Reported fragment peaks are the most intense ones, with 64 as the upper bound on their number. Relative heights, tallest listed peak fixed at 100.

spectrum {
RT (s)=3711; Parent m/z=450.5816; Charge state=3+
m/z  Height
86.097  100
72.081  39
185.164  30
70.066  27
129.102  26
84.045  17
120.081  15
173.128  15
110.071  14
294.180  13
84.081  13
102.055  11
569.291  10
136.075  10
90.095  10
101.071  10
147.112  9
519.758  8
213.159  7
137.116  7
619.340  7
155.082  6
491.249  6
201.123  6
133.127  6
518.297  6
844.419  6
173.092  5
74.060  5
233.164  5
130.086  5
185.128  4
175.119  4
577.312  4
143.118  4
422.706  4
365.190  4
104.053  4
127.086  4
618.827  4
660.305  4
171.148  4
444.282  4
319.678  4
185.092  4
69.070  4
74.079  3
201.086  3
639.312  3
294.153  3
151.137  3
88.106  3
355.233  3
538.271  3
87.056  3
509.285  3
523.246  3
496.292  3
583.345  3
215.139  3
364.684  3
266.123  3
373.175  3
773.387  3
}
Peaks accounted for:
imm. L/I: 86.097
imm. V: 72.081
a2: 185.164
y1-18: 129.102
imm. F: 120.081
imm. H: 110.071
y2: 294.180
imm. K-17: 84.081
y10^2: 569.291
y1: 147.112
y9^2: 519.758
b2: 213.159
y8^2: 491.249
y7: 844.419
y1^2: 74.060
y1-17: 130.086
int. AI: 185.128
int. IHN: 365.190
y11^2: 618.827
y5: 660.305
int. VGH: 294.153
imm. N: 87.056
y4: 523.246
int. GHA: 266.123
y6: 773.387
Assignment: IVVGHAIHNDFK [99%]
Modifications: none
Matched intensity: 60%
Source protein: Interferon-stimulated 20 kDa exonuclease-like 2 (ISG20L2, Q9H9L3)
Location: 258-269
Order taken from the database: N9-D10

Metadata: The analysed material came from Homo sapiens. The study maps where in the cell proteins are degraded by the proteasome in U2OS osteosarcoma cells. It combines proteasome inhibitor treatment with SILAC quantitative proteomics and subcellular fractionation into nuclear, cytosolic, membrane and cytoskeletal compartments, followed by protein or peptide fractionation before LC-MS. Recorded for this sample: strain: U2OS; material: cells; method: SILAC labelling, Q Exactive. The digest was prepared with trypsin. Fragmentation | HCD.